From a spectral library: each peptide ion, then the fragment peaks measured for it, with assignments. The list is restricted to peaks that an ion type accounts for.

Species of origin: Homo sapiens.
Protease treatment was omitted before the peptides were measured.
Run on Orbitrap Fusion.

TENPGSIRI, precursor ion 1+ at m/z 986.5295
- 224.104 (60) = internal PGS-18
- 231.098 (105) = b2
- 242.114 (127) = internal PGS
- 288.204 (88) = y2
- 345.141 (157) = b3
- 355.198 (91) = internal PGSI
- 356.158 (53) = internal NPGS
- 401.287 (69) = y3
- 482.190 (62) = b5-17
- 499.217 (50) = b5
- 568.237 (76) = b6-18
- 569.221 (57) = b6-17
- 586.249 (100) = b6
- 625.369 (965) = y6-17
- 642.395 (402) = y6
- 681.322 (98) = b7-18
- 699.333 (85) = b7
- 739.412 (335) = y7-17
- 756.437 (999) = y7
- 827.441 (76) = a8
- 838.409 (51) = b8-17
- 855.433 (345) = b8
- 885.481 (91) = y8
- 968.519 (351) = prec-18
- 969.502 (144) = prec-17
Assignment confidence: 0.99

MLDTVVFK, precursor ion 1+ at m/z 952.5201
- 147.113 (301) = y1
- 201.123 (116) = internal TV
- 217.082 (230) = internal DT
- 217.137 (495) = a2
- 245.132 (419) = b2
- 294.182 (701) = y2
- 298.140 (366) = internal DTV-18
- 316.150 (323) = internal DTV
- 360.158 (773) = b3
- 393.250 (684) = y3
- 415.221 (204) = internal DTVV
- 443.195 (999) = b4-18
- 461.206 (879) = b4
- 492.317 (164) = y4
- 532.281 (621) = a5
- 542.265 (781) = b5-18
- 560.278 (429) = b5
- 593.369 (290) = y5
- 708.392 (187) = y6
Assignment confidence: 0.99

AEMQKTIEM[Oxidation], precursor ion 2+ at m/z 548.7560
- 101.071 (45) = immonium Q
- 102.055 (262) = immonium E
- 104.053 (322) = immonium M
- 166.053 (552) = y1
- 173.092 (999) = a2
- 187.144 (50) = internal TI-28
- 201.087 (730) = b2
- 215.139 (43) = internal TI
- 257.161 (60) = internal QK
- 260.106 (319) = internal MQ
- 277.085 (479) = y2-18
- 295.096 (141) = y2
- 332.129 (57) = b3
- 344.182 (83) = y3-64
- 358.210 (64) = internal QKT
- 388.203 (108) = internal MQK
- 408.181 (61) = y3
- 472.277 (79) = internal KTIE
- 489.250 (206) = internal MQKT
- 491.218 (54) = y4-18
- 509.228 (87) = y4
- 573.324 (158) = y5-64
- 588.283 (52) = b5
- 619.314 (89) = y5-18
- 637.324 (664) = y5
- 671.320 (135) = b6-18
- 689.330 (124) = b6
- 701.381 (56) = y6-64
- 747.373 (183) = y6-18
- 748.357 (221) = y6-17
- 765.382 (365) = y6
- 784.403 (62) = b7-18
- 832.424 (122) = y7-64
- 896.424 (472) = y7
Assignment confidence: 0.99